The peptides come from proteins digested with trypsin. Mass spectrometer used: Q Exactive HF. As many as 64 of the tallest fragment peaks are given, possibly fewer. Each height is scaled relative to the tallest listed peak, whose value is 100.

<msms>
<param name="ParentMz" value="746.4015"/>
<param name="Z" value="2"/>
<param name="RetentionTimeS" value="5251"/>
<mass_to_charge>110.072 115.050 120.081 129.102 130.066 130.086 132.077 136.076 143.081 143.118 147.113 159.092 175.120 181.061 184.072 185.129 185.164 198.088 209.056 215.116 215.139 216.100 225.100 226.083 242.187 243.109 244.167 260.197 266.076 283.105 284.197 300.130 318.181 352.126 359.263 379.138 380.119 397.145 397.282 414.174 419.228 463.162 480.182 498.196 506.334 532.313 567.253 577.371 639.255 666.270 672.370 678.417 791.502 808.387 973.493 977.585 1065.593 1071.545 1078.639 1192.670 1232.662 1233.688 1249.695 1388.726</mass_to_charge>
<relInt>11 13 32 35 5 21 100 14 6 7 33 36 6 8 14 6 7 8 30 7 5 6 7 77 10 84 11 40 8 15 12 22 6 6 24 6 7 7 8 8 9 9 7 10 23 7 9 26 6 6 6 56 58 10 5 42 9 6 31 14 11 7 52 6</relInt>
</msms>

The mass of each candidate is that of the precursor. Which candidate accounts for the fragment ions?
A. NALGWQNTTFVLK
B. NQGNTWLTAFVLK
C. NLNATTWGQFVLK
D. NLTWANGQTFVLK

Pick B, NQGNTWLTAFVLK. Matched b and y ions: 4 for A, 14 for B, 4 for C and 4 for D.

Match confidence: firm
Ions assigned: 243.11 is b2 | 226.08 is b2-NH3 | 791.50 is y7 | 678.42 is y6 | 1249.70 is y11 | 977.59 is y8 | 260.20 is y2 | 159.09 is immonium W | 129.10 is y1-H2O | 147.11 is y1 | 120.08 is immonium F | 1078.64 is y9 | 577.37 is y5 | 359.26 is y3 | 506.33 is y4 | 300.13 is b3 | 130.09 is y1-NH3 | 283.11 is b3-NH3 | 1192.67 is y10 | 1232.66 is y11-NH3 | 498.20 is b5-NH3 | 242.19 is y2-H2O | 419.23 is int TAFV | 414.17 is b4 | 198.09 is int NT-H2O | 397.15 is b4-NH3 | 215.12 is a2 | 225.10 is b2-H2O | 216.10 is int NT | 318.18 is int AFV | 215.14 is int LT